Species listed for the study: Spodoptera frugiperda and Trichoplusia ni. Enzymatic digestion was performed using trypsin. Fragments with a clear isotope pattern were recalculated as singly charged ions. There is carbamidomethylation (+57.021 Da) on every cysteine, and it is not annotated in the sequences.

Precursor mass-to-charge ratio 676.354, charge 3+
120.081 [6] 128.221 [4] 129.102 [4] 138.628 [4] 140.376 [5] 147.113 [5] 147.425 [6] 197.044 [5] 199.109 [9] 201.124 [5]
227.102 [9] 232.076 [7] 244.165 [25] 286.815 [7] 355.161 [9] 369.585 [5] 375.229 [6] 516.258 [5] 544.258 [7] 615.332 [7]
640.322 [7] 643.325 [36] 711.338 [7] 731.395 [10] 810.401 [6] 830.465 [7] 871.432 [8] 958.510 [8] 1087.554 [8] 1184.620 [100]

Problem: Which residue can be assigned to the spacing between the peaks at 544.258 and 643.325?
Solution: The gap amounts to 99.067; the matching residue is valine (V) at residue mass 99.068.

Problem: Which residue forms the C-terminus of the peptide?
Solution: K (lysine).

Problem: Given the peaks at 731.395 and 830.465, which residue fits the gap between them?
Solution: The residue matching the gap of 99.070 is valine (V), residue mass 99.068.

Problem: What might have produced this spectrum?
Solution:
1. ACGVGVVVTPEQVEQVVEK - very strong, 99%

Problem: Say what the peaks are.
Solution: 1184.62 y10 | 643.33 b7 | 731.40 y6 | 227.10 PE internal | 199.11 TP internal | 355.16 PEQ internal | 958.51 y8 | 1087.55 y9 | 232.08 b2 | 711.34 PEQVEQ internal | 830.47 y7 | 615.33 a7 | 544.26 b6 | 375.23 y3 | 516.26 a6 | 147.11 y1 | 201.12 VT internal | 129.10 y1-H2O

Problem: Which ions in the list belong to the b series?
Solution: b2, b6 and b7.

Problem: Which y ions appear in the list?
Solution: y1, y3, y6, y7, y8, y9 and y10.

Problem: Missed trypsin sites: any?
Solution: No missed cleavages.